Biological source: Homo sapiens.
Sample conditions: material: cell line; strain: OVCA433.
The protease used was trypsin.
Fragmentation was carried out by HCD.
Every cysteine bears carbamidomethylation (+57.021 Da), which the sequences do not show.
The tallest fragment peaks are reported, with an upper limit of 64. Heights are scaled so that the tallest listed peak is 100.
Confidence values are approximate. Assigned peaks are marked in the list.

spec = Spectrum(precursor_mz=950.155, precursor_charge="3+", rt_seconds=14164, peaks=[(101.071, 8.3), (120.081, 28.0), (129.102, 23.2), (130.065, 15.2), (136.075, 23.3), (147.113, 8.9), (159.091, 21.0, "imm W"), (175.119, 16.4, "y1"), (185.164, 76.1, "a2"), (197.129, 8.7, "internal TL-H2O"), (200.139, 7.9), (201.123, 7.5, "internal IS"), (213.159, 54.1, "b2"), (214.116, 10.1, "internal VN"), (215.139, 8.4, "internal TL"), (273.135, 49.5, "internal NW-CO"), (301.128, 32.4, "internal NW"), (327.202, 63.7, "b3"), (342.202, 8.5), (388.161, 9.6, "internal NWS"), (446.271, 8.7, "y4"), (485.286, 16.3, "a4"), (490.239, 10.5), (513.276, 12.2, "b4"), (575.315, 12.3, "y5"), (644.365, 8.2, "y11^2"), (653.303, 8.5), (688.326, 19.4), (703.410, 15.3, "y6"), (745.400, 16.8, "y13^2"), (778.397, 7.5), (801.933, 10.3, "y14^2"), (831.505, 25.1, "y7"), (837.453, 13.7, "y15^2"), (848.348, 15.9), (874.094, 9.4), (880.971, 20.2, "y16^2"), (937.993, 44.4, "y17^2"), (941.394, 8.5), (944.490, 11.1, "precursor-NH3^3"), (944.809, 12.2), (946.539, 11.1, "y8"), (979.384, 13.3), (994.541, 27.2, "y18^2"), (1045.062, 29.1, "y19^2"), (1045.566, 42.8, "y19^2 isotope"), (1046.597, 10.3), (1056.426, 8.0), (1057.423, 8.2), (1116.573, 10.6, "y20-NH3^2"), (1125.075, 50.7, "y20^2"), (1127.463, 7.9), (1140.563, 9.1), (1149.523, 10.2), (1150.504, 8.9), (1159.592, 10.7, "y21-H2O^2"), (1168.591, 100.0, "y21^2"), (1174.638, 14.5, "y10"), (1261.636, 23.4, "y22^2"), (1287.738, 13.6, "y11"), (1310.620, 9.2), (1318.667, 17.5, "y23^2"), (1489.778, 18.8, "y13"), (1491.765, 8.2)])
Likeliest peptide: LVNWSCTLNSAISDIEVDKKELTGR (very high, 99%)
Formula: C122H202N34O42S | Calculated monoisotopic mass: 2847.4437 Da | Intensity explained: 75% | Taxon: Homo sapiens | Precursor neutral mass: 2847.443 Da | Order taken from the database: L1-V2, S13-D14, E16-V17, L22-G24
Another precursor seems to contribute: VIEINPYLLGTMSGCAADCQYWER, 3+, precursor 949.44. Ions: 342.202 b3; 490.239 y3; 653.303 y4; 941.394 y6; 1056.426 y7; 1127.463 y8